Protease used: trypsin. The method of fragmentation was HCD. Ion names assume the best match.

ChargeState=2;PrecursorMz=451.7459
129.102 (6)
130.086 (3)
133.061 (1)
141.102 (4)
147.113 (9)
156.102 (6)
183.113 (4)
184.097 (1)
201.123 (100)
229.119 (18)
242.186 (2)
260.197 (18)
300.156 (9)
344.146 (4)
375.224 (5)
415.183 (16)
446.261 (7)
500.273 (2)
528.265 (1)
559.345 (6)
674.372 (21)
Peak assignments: 129.102 is y1-H2O+, 130.086 is y1-NH3+, 147.113 is y1+, 201.123 is a2+, 229.119 is b2+, 242.186 is y2-H2O+, 260.197 is y2+, 300.156 is internal DLA, 344.146 is b3+, 375.224 is y3+, 415.183 is internal DLAD, 446.261 is y4+, 500.273 is a5+, 528.265 is b5+, 559.345 is y5+, 674.372 is y6+
Putative IDs:
* DIDLADIK (prob. 99%)
Modifications: none
Formula: C39H67N9O15
Matched intensity: 93%
Specificity: one end was not made by the enzyme
Order taken from the database: D1-I2